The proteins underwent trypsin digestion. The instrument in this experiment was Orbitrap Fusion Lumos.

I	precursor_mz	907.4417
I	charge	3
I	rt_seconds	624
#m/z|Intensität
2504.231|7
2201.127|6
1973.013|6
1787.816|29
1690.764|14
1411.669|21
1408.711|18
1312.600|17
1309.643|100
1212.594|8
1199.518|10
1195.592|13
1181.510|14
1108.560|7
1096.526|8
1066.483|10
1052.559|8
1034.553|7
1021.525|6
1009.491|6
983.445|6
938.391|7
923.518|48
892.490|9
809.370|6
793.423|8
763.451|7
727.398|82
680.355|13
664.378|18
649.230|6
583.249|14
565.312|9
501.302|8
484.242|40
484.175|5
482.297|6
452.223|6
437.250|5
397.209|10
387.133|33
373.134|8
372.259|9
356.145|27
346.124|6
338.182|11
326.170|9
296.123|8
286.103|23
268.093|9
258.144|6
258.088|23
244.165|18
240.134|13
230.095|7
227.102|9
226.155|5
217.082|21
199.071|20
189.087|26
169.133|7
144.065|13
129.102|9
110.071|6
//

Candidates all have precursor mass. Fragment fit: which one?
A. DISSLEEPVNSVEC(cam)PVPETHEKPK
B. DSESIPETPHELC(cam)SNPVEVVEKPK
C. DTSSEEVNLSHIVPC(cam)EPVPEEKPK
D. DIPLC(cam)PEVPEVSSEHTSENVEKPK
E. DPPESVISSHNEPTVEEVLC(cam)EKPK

C. b and y ion matches: 3 for A, 3 for B, 17 for C, 4 for D and 4 for E.

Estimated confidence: 99%
Peak annotations: 244.17 is y2 +PK, 372.26 is y3 +K, 501.30 is y4 +E, 727.40 is y6 +PE, 923.52 is y8 +PV, 1052.56 is y9 +E, 1212.59 is y10 +C(cam), 1309.64 is y11 +P, 1408.71 is y12 +V, 1973.01 is y17, 2201.13 is y19 +EV, 2504.23 is y22 +SSE, 217.08 is b2 +DT, 649.23 is b6, 1199.52 is b11, 1312.60 is b12 +I, 1411.67 is b13 +V, 129.10 is y1-H2O, 226.16 is y2-H2O, 1034.55 is y9-H2O, 199.07 is b2-H2O, 286.10 is b3-H2O, 373.13 is b4-H2O, 1181.51 is b11-H2O, 189.09 is a2, 227.10 is EP internal, 230.10 is PC(cam)-CO internal, 240.13 is EK-H2O internal, 258.09 is PC(cam) internal, 258.14 is EK internal, 326.17 is EPV internal, 338.18 is LSH internal, 346.12 is SEE internal, 356.15 is PEE internal, 387.13 is PC(cam)E internal, 437.25 is SHIV internal, 452.22 is NLSH internal, 484.24 is PEEK internal, 680.36 is PVPEEK internal, 110.07 is imm(H)